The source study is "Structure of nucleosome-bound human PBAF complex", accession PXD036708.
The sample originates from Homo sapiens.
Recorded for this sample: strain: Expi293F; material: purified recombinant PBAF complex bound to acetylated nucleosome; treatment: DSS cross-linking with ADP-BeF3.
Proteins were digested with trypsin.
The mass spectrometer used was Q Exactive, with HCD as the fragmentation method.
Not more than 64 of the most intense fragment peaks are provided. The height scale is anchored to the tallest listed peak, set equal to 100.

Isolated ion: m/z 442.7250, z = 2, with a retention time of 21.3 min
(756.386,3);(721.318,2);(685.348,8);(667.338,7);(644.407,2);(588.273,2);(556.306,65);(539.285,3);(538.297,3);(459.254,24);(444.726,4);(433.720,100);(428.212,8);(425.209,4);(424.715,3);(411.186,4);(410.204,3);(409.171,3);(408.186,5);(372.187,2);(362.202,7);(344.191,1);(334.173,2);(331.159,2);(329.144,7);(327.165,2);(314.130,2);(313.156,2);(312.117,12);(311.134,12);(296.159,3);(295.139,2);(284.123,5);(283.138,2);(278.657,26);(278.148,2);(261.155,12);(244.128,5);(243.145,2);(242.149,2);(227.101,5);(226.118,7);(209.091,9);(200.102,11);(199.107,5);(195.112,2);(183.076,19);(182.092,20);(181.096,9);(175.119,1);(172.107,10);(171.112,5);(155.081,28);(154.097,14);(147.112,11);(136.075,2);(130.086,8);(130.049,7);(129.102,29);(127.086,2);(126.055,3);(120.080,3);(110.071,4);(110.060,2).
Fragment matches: y1-H2O 129.102; y1-NH3 130.086; y1 147.112; int(PT-CO) 171.112; a2 172.107; int(PT-H2O) 181.096; b2-H2O 182.092; b2-NH3 183.076; int(PP) 195.112; int(PT) 199.107; b2 200.102; int(EP-H2O) 209.091; int(EP) 227.101; y2-H2O 243.145; y2-NH3 244.128; y2 261.155; int(PPT-H2O) 278.148; y5^2 278.657; int(PPT) 296.159; b3-H2O 311.134; b3-NH3 312.117; b3 329.144; y6-H2O^2 334.173; y3-H2O 344.191; y3 362.202; b4-H2O 408.186; b4-NH3 409.171; int(PPTN) 410.204; precursor-H2O^2 433.720; y4 459.254; y5-H2O 538.297; y5-NH3 539.285; y5 556.306; y6-H2O 667.338; y6 685.348; b7-NH3 721.318; y7 756.386
Best hit: QAEPPTNK
Probability: 99%
Modifications: none | Calculated monoisotopic mass: 883.4399 Da | Precursor error: -5.1 ppm | Intensity explained: 79% | Bond coverage: 7 of 7 | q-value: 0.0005 | Organism: Homo sapiens